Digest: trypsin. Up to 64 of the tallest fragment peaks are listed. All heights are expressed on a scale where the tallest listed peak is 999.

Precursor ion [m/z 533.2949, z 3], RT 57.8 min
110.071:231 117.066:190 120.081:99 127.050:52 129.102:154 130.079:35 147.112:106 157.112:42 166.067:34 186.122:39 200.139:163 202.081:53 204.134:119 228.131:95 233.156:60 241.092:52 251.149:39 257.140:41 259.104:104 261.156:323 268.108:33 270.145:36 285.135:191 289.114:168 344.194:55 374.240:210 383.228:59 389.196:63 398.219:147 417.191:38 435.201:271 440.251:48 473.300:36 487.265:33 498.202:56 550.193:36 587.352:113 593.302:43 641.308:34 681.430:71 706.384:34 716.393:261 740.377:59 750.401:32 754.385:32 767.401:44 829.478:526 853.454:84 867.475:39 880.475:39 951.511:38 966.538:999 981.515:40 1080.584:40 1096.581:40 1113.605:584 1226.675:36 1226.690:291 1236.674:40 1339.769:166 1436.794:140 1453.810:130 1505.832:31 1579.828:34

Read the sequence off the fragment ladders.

The precursor has m/z 533.2949 and charge 3+, which gives a neutral mass of 1596.863 Da.

y ions in order from the C-terminus, measured from water plus a proton (19.018):
y1 147.112: +128.094 = K
y2 204.134: +57.022 = G
y3 261.156: +57.022 = G
y4 374.240: +113.084 = L/I
y6 587.352: +213.112 = a gap that may be G + R, or N + V (this step gives no order)
y7 716.393: +129.041 = E
y8 829.478: +113.085 = L/I
y9 966.538: +137.060 = H
y10 1113.605: +147.067 = F
y11 1226.690: +113.085 = L/I
y12 1339.769: +113.079 = L/I
y13 1453.810: +114.041 = N
Mass difference, last y ion to MH+: 144.06 = a gap that may be G + S (this step gives no order)

From these steps alone: {144.06}NLLFHLE{213.112}LGGK. L stands for leucine or isoleucine, which have the same mass.

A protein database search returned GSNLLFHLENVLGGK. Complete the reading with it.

144.06: GS, 144.053 by calculation
213.112: NV, 213.111 by calculation
Calculated mass 1596.862 Da; observed 1596.863 Da.

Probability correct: 99%
Ion assignments: imm(H) (110.071) | a2 (117.066) | imm(F) (120.081) | b2-H2O (127.050) | y1-H2O (129.102) | y1 (147.112) | y2-H2O (186.122) | int. SN (202.081) | y2 (204.134) | b3-H2O (241.092) | int. HL (251.149) | int. FH-CO (257.140) | b3 (259.104) | y3 (261.156) | int. FH (285.135) | y4 (374.240) | int. LFH (398.219) | y6 (587.352) | y7 (716.393) | y8 (829.478) | y9 (966.538) | y10-NH3 (1096.581) | y10 (1113.605) | y11 (1226.690) | y12 (1339.769) | y13-NH3 (1436.794) | y13 (1453.810)